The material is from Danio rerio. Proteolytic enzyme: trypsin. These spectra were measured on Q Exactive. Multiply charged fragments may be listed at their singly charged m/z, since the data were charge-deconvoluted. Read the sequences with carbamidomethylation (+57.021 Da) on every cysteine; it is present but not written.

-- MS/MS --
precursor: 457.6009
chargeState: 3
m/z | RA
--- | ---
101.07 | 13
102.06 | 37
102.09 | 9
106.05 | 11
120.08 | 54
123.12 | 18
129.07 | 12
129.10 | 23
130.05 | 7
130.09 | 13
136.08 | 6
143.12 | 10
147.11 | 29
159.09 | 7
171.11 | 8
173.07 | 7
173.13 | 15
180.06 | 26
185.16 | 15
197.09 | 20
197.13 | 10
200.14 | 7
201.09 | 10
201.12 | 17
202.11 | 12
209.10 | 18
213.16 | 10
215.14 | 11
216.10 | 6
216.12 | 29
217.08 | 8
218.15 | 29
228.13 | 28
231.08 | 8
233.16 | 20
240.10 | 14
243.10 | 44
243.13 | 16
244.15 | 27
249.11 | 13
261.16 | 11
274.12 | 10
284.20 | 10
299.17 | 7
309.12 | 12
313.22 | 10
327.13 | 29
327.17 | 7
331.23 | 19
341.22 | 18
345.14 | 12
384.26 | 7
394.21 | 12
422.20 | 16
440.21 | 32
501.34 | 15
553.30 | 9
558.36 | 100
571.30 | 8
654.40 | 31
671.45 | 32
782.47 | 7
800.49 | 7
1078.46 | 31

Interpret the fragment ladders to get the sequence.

Since the precursor at m/z 457.6009 has charge 3+, its neutral mass is 1369.781 Da.

y-ion ladder, read starting at the C-terminus, from H2O plus a proton (19.018):
y1 147.11: +128.09 = K
y2 218.15: +71.04 = A
y3 331.23: +113.08 = L/I
y5 501.34: +170.11 = tentatively A + V, or G + L/I, order unknown
y6 558.36: +57.02 = G
y7 671.45: +113.09 = L/I
y8 800.49: +129.04 = E
The last y ion falls 570.30 short of MH+, which corresponds to a stretch of undetermined residues

Take a proton (1.007) as the start and read the b series from the N-terminus:
b(n) 345.14: +344.13 = a stretch of undetermined residues
b(n) 571.30: +226.16 = a mass that would fit L/I + L/I

These singly charged ions give only part of the sequence: (344.13 Da)(226.16 Da)ELG(170.11 Da)LAK. Each L may be isoleucine.

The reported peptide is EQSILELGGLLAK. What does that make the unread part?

344.13: EQS, 344.133 by calculation
226.16: IL, 226.168 by calculation
170.11: GL, 170.106 by calculation
Peptide mass: 1369.782 Da (calculated).

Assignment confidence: very strong
Peak assignments: immonium Q 101.07, a1 102.06, y1-H2O 129.10, y1-NH3 130.09, y1 147.11, y2-H2O 200.14, y2-NH3 201.12, y2 218.15, int. LGG 228.13, b2-H2O 240.10, int. GLL 284.20, y3-H2O 313.22, b3-H2O 327.13, y3 331.23, int. LGGL 341.22, b3 345.14, b4-H2O 440.21, y5 501.34, b5-H2O 553.30, y6 558.36, b5 571.30, y7 671.45, y8-H2O 782.47, y8 800.49